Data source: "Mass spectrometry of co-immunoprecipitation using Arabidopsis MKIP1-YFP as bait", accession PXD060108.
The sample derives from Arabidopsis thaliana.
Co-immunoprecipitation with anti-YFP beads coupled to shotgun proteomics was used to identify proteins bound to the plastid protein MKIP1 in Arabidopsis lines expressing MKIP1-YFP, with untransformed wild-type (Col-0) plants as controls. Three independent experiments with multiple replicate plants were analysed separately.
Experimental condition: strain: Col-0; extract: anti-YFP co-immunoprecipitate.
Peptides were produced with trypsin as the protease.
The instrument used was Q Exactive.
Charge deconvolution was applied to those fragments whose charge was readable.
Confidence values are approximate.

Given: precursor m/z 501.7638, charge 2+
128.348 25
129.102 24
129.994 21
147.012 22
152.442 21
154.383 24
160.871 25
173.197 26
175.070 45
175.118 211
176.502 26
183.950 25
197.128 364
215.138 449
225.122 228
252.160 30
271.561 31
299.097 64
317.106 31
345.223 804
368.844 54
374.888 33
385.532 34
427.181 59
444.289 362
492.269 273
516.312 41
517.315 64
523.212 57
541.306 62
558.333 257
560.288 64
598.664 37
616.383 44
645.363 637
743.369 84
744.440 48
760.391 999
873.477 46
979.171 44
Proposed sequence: ELDSNVGLR
ID confidence: very strong, 99%
Molecular formula: C41H71N13O16; Precursor mass error: -1.1 ppm; Bonds covered: 7 of 8; Observed mass: 1001.513 Da; Stretches of unproven order: G7-L8
Peak identities: {"175.12": "y1 +R", "345.22": "y3 +GL", "444.29": "y4 +V", "558.33": "y5 +N", "645.36": "y6 +S", "760.39": "y7 +D", "873.48": "y8 +L", "541.31": "y5-NH3", "743.37": "y7-NH3", "225.12": "b2-H2O", "427.18": "b4-H2O", "215.14": "a2", "299.10": "internal DSN-H2O", "317.11": "internal DSN"}